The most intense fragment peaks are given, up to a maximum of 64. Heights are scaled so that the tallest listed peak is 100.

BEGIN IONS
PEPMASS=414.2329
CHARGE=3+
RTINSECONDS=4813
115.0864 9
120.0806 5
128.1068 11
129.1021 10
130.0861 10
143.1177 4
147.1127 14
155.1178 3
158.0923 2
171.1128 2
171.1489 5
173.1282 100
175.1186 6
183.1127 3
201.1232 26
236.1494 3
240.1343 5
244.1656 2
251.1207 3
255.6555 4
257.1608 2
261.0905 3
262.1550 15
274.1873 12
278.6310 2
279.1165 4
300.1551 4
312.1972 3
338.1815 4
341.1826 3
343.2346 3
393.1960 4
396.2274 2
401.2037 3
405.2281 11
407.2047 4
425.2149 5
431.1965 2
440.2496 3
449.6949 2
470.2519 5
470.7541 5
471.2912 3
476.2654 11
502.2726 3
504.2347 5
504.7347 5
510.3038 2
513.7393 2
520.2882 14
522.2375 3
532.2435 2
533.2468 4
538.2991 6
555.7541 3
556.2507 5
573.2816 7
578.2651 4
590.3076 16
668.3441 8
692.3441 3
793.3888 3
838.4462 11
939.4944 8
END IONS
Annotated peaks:
y1+ +R	175.1186
y2+ +V	274.1873
y3+ +M	405.2281
y4+ +A	476.2654
y5+ +N	590.3076
b2+ +TV	201.1232
b3+ +H	338.1815
b4+ +S	425.2149
b5+ +L	538.2991
y1-NH3+	158.0923
y2-NH3+	257.1608
y5-NH3+	573.2816
b2-H2O+	183.1127
b4-H2O+	407.2047
b5-H2O+	520.2882
a2+	173.1282
a5+	510.3038
Leading candidate: TVHSLINAMVR (prob. 99%)
Monoisotopic mass: 1239.6758 Da
Mass error: +0.9 ppm
Matched intensity: 51%
Cleavages seen: 9 of 10
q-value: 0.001
Order taken from the database: T1-V2

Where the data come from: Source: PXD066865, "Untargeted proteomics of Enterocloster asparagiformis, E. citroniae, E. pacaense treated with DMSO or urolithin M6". Sample details: material: cell lysate; treatment: vehicle (DMSO); time: 4 h. Digestion was done with trypsin. Instrument = Orbitrap Fusion.